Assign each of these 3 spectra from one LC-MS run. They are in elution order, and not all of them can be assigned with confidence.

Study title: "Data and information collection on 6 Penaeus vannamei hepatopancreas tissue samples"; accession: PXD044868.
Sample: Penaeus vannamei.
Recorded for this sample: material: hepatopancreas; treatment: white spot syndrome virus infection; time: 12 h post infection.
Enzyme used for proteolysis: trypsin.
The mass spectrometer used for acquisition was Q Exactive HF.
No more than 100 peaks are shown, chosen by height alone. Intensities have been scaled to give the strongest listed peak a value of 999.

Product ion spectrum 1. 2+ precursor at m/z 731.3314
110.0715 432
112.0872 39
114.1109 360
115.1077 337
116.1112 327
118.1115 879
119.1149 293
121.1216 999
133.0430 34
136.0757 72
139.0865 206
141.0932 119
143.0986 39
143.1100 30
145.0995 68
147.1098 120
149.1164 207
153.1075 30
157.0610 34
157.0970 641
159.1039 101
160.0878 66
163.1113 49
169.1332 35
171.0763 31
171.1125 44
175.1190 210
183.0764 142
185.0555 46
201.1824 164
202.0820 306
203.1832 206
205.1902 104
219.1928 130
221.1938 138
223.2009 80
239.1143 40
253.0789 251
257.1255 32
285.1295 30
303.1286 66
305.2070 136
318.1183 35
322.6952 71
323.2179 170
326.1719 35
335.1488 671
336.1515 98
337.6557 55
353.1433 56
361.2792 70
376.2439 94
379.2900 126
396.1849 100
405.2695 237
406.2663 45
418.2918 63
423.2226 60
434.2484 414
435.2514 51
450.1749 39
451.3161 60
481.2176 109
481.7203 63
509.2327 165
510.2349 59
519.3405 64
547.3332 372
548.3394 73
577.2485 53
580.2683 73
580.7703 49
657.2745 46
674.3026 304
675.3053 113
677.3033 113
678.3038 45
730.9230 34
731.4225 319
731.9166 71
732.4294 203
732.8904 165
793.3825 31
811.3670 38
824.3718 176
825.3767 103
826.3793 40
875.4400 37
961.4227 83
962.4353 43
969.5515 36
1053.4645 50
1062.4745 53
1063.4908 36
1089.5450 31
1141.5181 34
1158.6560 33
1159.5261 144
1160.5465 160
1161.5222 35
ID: SNTPTHFNIDC(cam)R - 99%
Mods: carbamidomethylation on C11 | Calculated mass: 1460.6467 Da | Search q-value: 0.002 | Source protein: Putative filamin-A isoform X3 (C7M84_021887, A0A423U897) | Neutral mass: 1460.648 Da
Interpreted peaks:
ion	m/z
y1	175.1190
y2	335.1488
y3	450.1749
y5	677.3033
y6	824.3718
y7	961.4227
y7^2	481.2176
y8	1062.4745
y9	1159.5261
y9^2	580.2683
b2	202.0820
b3	303.1286
y2-NH3	318.1183
y9-H2O	1141.5181
b2-NH3	185.0555
immonium H	110.0715
immonium R-NH3	112.0872
immonium C(cam)	133.0430
tag reporter	114.1109
tag reporter	115.1077
tag reporter	116.1112
tag reporter	118.1115
tag reporter	119.1149
tag reporter	121.1216
y2 13C	336.1515
y7^2 13C	481.7203
y9^2 13C	580.7703
y5 13C	678.3038
y6 13C	825.3767
y6 13C2	826.3793

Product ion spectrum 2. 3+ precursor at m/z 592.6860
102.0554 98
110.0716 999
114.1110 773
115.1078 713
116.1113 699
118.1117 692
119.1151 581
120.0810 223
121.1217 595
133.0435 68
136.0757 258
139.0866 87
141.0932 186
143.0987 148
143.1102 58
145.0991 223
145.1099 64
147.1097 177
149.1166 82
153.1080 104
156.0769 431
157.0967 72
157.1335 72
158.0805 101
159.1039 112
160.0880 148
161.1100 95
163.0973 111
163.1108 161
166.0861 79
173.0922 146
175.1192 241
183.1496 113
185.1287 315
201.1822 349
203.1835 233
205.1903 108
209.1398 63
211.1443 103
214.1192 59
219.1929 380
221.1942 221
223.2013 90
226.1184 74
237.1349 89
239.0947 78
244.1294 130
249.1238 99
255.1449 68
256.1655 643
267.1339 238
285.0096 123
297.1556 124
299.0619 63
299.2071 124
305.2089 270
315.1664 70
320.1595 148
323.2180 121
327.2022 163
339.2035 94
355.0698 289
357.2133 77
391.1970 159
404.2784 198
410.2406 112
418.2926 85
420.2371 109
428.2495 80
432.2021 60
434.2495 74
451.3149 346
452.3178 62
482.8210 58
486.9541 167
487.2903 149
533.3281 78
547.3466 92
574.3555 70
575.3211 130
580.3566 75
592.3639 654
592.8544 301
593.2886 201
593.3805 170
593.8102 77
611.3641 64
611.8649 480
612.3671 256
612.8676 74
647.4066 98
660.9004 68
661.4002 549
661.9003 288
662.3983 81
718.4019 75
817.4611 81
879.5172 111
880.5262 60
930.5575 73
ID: (itraq8)-VQK(itraq8)EEVHVSL - 70% / none of these - 30%
Neutral mass: 1775.036 Da
Interpreted peaks:
ion	m/z
b1	404.2784
b3^2	482.8210
b4^2	547.3466
b5^2	611.8649
b6^2	661.4002
immonium E	102.0554
immonium H	110.0716
tag reporter	114.1110
tag reporter	115.1078
tag reporter	116.1113
tag reporter	118.1117
tag reporter	119.1151
tag reporter	121.1217
b5^2 13C	612.3671
b5^2 13C2	612.8676
b6^2 13C	661.9003
b6^2 13C2	662.3983

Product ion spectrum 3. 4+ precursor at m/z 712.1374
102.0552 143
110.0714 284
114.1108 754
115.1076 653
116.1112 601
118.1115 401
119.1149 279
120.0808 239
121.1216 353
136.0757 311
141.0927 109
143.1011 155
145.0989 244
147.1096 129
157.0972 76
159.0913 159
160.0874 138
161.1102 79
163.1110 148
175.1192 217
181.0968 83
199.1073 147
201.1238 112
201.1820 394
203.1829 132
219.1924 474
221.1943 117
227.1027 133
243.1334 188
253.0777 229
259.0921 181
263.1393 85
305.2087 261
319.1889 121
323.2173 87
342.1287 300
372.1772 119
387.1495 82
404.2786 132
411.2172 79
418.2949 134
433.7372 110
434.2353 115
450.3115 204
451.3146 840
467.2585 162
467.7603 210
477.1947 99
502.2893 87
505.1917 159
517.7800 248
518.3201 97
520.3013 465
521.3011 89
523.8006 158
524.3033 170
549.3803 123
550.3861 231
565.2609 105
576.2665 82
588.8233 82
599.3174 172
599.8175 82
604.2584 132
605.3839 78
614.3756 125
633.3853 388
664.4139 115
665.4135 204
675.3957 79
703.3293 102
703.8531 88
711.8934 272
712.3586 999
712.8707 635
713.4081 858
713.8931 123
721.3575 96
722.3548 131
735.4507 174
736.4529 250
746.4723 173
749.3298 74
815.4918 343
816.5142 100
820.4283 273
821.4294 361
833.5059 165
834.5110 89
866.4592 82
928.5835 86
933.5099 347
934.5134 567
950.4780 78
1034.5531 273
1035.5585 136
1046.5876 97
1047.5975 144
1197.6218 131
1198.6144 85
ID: (itraq8)-SQILSLPEDYVVYPAHDYK(itraq8) - 99%
Mods: an iTRAQ 8-plex tag on the N-terminus and an iTRAQ 8-plex tag on K19 | Calculated mass: 2844.5159 Da | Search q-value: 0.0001 | Source protein: Persulfide dioxygenase ETHE1, mitochondrial (C7M84_005823, A0A3R7QRL1) | Neutral mass: 2844.520 Da | Peptide ends: one end was not made by the enzyme
Interpreted peaks:
ion	m/z
y1	451.3146
y2	614.3756
y4	866.4592
y4^2	433.7372
y6	1034.5531
y6^2	517.7800
y7	1197.6218
y7^2	599.3174
y13^2	950.4780
b2	520.3013
b3	633.3853
b4	746.4723
b5	833.5059
b2-H2O	502.2893
b5-H2O	815.4918
b6-H2O	928.5835
a3	605.3839
internal PED	342.1287
internal PEDY	505.1917
internal PEDYV	604.2584
internal PEDYVV	703.3293
immonium E	102.0552
immonium H	110.0714
immonium Y	136.0757
tag reporter	114.1108
tag reporter	115.1076
tag reporter	116.1112
tag reporter	118.1115
tag reporter	119.1149
tag reporter	121.1216
y4^2 13C	434.2353
b2 13C	521.3011
y7^2 13C	599.8175
b5 13C	834.5110
y6 13C	1035.5585